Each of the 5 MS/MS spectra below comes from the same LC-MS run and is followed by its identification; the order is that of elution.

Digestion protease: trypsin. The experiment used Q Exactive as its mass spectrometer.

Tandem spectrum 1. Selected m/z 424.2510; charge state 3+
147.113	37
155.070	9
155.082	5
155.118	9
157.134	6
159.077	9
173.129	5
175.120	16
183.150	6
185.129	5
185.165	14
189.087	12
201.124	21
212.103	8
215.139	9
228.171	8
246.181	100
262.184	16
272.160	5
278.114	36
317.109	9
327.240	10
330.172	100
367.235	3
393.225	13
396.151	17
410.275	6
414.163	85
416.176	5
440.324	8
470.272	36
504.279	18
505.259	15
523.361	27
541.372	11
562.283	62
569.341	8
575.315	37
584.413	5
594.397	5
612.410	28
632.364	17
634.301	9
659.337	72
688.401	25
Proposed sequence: KVVITAPGGSDVK
Confidence: confident, 99%
Calculated monoisotopic mass: 1269.7293 Da | Bond coverage: 9 of 12 | Measured neutral mass: 1269.731 Da
Peak labels:
ion	m/z
y7(2+)	330.172
y2	246.181
internal PGGSD	414.163
y7	659.337
y6	562.283
y1	147.113
b6	612.410
b5-18	523.361
b11-18(2+)	504.279
b5-18(2+)	262.184
y5	505.259
b5	541.372
b3	327.240
internal GGSD	317.109
internal IT	215.139
b3-18(2+)	155.118
b4	440.324
internal PGG	212.103
b2	228.171
internal PG	155.082
b6-18	594.397
a6	584.413

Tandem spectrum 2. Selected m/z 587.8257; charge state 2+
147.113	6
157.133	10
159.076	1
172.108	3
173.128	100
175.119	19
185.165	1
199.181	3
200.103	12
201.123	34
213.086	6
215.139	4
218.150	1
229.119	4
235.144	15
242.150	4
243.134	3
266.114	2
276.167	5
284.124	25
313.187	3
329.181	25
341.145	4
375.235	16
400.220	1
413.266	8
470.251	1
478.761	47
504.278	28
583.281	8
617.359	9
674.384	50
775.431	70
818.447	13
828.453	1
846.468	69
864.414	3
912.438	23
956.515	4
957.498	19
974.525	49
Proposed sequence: SIQATGLEVTR
Confidence: confident, 99%
Calculated monoisotopic mass: 1173.6354 Da | Bond coverage: 9 of 10 | Measured neutral mass: 1173.637 Da
Peak labels:
ion	m/z
a2	173.128
y7	775.431
y8	846.468
y6	674.384
y9	974.525
y9-18(2+)	478.761
b2	201.123
y4	504.278
b3	329.181
y1	175.119
y9-17	957.498
y3	375.235
internal QA	200.103
y5	617.359
y2	276.167
y9-18	956.515
internal IQ	242.150
internal LE-28	215.139
internal EV	229.119
internal QA-28	172.108
internal LE	243.134
internal IQA	313.187
b4	400.220
internal TG	159.076
y8-18	828.453

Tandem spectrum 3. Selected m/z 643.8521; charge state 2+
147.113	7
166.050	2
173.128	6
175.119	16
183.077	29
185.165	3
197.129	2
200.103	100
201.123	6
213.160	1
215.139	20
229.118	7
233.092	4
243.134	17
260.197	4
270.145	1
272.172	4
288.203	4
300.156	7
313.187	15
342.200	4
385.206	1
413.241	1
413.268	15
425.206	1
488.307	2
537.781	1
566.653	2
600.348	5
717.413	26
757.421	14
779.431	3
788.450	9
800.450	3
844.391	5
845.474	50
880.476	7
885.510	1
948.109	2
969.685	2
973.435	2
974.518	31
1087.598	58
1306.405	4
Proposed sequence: AQLEGAGATVELK
Confidence: confident, 99%
Calculated monoisotopic mass: 1285.6878 Da | Bond coverage: 8 of 12 | Measured neutral mass: 1285.690 Da
Peak labels:
ion	m/z
b2	200.103
y11	1087.598
y9	845.474
y10	974.518
b2-17	183.077
y7	717.413
internal LE-28	215.139
internal LE	243.134
b3	313.187
y8	788.450
internal VE	229.118
y1	147.113
internal LEG	300.156
internal TV	201.123
internal TV-28	173.128
y2	260.197
internal VEL	342.200
y4	488.307
b4-17	425.206

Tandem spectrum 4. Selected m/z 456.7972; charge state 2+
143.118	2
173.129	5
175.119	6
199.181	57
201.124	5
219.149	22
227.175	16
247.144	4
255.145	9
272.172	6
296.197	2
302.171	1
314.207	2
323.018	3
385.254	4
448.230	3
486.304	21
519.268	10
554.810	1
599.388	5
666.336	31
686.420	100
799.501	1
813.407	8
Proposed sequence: LISITLPR
Confidence: confident, 99%
Calculated monoisotopic mass: 911.5804 Da | Bond coverage: 7 of 7 | Measured neutral mass: 911.580 Da
Peak labels:
ion	m/z
y6	686.420
a2	199.181
y4	486.304
b2	227.175
y2-17	255.145
y2	272.172
y1	175.119
y5	599.388
internal IS	201.124
internal IS-28	173.129
y3	385.254
b3-18	296.197
b3	314.207
y7	799.501
internal SIT	302.171

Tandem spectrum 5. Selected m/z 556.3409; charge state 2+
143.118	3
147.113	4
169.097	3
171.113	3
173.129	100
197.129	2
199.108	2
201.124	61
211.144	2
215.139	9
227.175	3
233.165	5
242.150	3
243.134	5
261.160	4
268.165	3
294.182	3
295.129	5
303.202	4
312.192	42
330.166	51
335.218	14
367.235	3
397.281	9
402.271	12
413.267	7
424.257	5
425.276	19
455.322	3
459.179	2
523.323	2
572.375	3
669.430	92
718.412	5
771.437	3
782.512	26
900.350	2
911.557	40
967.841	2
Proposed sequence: SLELPAVVGVK
Confidence: confident, 99%
Calculated monoisotopic mass: 1110.6649 Da | Bond coverage: 7 of 10 | Measured neutral mass: 1110.667 Da
Peak labels:
ion	m/z
a2	173.129
y7	669.430
b2	201.124
b3	330.166
y9	911.557
y8	782.512
y7(2+)	335.218
y4	402.271
internal LE-28	215.139
internal PAVVG	424.257
internal LE	243.134
y1	147.113
y3	303.202
internal AV-28	143.118
internal PA	169.097
y6	572.375
internal PAVV	367.235
internal PAV	268.165
internal AV	171.113
internal PAVVGV	523.323
internal LP	211.144